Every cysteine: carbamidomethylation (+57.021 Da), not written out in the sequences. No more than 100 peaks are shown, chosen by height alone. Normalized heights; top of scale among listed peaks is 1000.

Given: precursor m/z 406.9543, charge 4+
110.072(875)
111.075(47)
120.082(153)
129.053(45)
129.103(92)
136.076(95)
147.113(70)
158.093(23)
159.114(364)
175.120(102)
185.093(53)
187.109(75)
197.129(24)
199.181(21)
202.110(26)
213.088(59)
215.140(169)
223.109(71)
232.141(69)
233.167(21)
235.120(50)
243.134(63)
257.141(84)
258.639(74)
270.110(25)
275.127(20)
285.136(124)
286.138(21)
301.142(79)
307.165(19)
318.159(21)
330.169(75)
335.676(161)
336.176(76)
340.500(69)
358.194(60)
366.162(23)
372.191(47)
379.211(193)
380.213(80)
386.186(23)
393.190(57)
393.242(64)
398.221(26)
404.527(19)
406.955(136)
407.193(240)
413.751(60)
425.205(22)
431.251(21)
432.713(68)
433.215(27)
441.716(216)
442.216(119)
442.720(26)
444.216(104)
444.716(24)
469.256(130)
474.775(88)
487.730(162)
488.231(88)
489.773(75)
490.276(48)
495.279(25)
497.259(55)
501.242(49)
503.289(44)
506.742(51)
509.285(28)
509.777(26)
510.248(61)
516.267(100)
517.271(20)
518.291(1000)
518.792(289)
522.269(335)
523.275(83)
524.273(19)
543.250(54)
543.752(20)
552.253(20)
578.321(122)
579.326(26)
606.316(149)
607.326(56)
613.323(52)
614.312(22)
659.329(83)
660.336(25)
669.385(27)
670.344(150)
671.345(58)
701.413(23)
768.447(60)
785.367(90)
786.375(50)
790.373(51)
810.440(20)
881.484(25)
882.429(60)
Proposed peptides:
1) HFLAHHPDGPHFGR | 0.99
Mods: none; Calculated monoisotopic mass: 1623.7807 Da; Share of listed intensity explained: 47%; Bond coverage: 12 of 13; Order not shown by the fragments: H1-F2
Annotation:
175.12  y1
232.14  y2
379.21  y3
516.27  y4
258.64  y4^2
613.32  y5
307.17  y5^2
670.34  y6
335.68  y6^2
785.37  y7
393.19  y7^2
882.43  y8
441.72  y8^2
510.25  y9^2
340.50  y9^3
386.19  y10^3
285.14  b2
398.22  b3
469.26  b4
606.32  b5
372.19  b6^2
506.74  b9^2
158.09  y1-17
432.71  y8-18^2
501.24  y9-18^2
257.14  a2
578.32  a5
406.96  precursor^4
185.09  int(PD-28)
213.09  int(PD)
235.12  int(HP)
270.11  int(PDG)
275.13  int(HH)
110.07  Imm-H
120.08  Imm-F
111.08  Imm-H M+1
286.14  b2 M+1
336.18  y6^2 M+1
380.21  y3 M+1
433.22  y8-18^2 M+1
442.22  y8^2 M+1
442.72  y8^2 M+2
517.27  y4 M+1
579.33  a5 M+1
671.35  y6 M+1
786.38  y7 M+1

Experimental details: The sample originates from Homo sapiens. Digestion protease: trypsin. Frag. method: HCD.